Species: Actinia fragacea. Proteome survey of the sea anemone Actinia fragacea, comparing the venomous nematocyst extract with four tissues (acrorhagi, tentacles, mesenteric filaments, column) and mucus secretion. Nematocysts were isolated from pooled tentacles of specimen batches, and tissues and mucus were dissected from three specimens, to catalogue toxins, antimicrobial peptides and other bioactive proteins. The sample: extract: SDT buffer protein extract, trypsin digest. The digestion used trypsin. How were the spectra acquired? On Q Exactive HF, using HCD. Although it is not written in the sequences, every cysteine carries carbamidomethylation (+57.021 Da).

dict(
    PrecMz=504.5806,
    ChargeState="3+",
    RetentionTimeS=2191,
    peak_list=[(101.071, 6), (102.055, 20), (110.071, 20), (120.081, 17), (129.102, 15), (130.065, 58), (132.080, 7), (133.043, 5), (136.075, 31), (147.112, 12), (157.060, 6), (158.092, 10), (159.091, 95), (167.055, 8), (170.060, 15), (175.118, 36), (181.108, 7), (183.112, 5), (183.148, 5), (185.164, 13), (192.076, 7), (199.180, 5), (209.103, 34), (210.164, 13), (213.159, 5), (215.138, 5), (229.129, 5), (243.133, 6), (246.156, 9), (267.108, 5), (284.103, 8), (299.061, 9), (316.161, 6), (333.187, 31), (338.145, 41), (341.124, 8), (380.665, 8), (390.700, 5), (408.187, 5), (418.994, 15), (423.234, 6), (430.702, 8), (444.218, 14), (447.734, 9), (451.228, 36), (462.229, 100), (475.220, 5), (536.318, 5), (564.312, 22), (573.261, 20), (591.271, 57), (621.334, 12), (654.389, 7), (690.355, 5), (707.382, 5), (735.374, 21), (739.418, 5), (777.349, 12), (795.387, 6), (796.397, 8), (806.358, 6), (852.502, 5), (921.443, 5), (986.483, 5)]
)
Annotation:
ion	m/z
y4	462.229
Imm-W	159.091
y5	591.271
b3	338.145
y1	175.118
b4	451.228
b2	209.103
y3	333.187
b5	564.312
b7	735.374
y5-H2O	573.261
Imm-H	110.071
Imm-E	102.055
y4-H2O	444.218
y6	777.349
b6	621.334
y1-NH3	158.092
y2	246.156
y6-NH3(2+)	380.665
a2	181.108
internal EL	243.133
a4	423.234
y3-NH3	316.161
a7	707.382
a5	536.318
internal HE	267.108
internal EL-CO	215.138
y2-NH3	229.129
Assignment: AHELLGNWEESAR
Match confidence: very high
Molecular formula: C65H98N20O22
Calculated monoisotopic mass: 1510.7165 Da
Explained intensity: 64%
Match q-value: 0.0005
Order taken from the database: A1-H2